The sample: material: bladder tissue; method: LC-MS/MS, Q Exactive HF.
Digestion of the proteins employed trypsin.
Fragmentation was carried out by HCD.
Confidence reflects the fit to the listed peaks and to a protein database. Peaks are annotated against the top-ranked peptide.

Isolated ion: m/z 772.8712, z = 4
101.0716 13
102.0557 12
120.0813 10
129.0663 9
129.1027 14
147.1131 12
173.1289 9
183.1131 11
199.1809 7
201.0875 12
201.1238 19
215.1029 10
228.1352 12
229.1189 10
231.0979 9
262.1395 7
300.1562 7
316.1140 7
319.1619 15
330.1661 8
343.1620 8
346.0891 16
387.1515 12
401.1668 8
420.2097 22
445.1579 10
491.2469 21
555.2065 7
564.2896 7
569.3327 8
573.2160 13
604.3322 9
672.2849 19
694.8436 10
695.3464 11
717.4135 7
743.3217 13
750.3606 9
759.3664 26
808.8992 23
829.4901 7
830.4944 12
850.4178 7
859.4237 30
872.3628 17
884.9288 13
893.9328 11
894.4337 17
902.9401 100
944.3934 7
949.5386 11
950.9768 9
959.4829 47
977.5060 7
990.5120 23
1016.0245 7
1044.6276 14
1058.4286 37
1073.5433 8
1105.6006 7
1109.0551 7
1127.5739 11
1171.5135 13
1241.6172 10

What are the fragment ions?
y1+ +K (147.1131), y2+ +D (262.1395), y3+ +G (319.1619), y4+ +T (420.2097), y5+ +A (491.2469), y6+ +L (604.3322), y7+ +L (717.4135), y10+ +SGE (990.5120), y11+ +H (1127.5739), y11++ (564.2896), y12+ +N (1241.6172), y13++ +F (694.8436), y14++ +E (759.3664), y15++ +V (808.8992), y16++ +T (859.4237), y17++ +S (902.9401), y18++ +I (959.4829), y19++ +I (1016.0245), y20++ +D (1073.5433), y21++ +A (1109.0551), b2+ +GA (129.0663), b3+ +V (228.1352), b4+ +D (343.1620), b6+ +DD (573.2160), b7+ +V (672.2849), b8+ +A (743.3217), b9+ +E (872.3628), b11+ +AD (1058.4286), b12+ +I (1171.5135), y1-H2O+ (129.1027), y14-H2O++ (750.3606), y16-H2O++ (850.4178), y17-H2O++ (893.9328), y17-NH3++ (894.4337), y18-NH3++ (950.9768), b6-H2O+ (555.2065), a2+ (101.0716), int(IS-CO) (173.1289), int(IS-H2O) (183.1131), int(AE) (201.0875), int(IS) (201.1238), int(VD) (215.1029), int(DI) (229.1189), int(VAE) (300.1562), int(EAD) (316.1140), int(TVE) (330.1661), int(DDD) (346.0891), int(AEAD) (387.1515), int(AVDD) (401.1668), int(VDDD) (445.1579), imm(E) (102.0557), imm(F) (120.0813), y13++ 13C (695.3464)

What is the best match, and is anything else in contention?
GAVDDDVAEADIISTVEFNHSGELLATGDK (firm, 99%)

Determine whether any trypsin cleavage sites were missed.
The peptide contains none.

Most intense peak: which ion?
That peak, m/z 902.9401, is y17++: the last 17 residues (STVEFNHSGELLATGDK), charge 2+.

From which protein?
Serine/threonine-protein phosphatase 2A 55 kDa regulatory subunit B alpha isoform (PPP2R2A, P63151), residues 19 to 48.